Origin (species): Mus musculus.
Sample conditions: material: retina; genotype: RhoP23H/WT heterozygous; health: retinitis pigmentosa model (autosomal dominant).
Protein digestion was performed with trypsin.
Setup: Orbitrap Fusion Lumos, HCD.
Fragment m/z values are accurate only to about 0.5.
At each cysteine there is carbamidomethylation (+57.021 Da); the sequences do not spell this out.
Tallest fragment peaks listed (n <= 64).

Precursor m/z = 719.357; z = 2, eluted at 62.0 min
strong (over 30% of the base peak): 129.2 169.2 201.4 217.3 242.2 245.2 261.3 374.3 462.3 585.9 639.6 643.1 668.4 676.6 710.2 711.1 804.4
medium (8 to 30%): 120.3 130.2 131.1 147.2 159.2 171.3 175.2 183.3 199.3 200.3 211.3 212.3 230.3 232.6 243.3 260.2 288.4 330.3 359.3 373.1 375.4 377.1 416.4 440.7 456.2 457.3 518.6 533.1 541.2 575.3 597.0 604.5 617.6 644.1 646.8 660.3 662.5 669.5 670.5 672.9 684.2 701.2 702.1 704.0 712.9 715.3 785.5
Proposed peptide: LMEMEQTLSSLR
How sure: 99%
Other possibilities: n/a
Chemical formula: C59H104N16O21S2
Explained intensity: 28%
Backbone bonds with an ion: 8 of 11
Organism: Mus musculus
Neutral mass: 1436.699 Da
Order not fixed by the main ion series: L1-M2, M4-E5
Fragment ions: 175.2 -> y1+ | 217.3 -> a2+ | 245.2 -> b2+ | 288.4 -> y2+ | 374.3 -> b3+ | 462.3 -> y4+ | 533.1 -> y9++ | 575.3 -> y5+ | 676.6 -> y6+ | 710.2 -> precursor-H2O++ | 804.4 -> y7+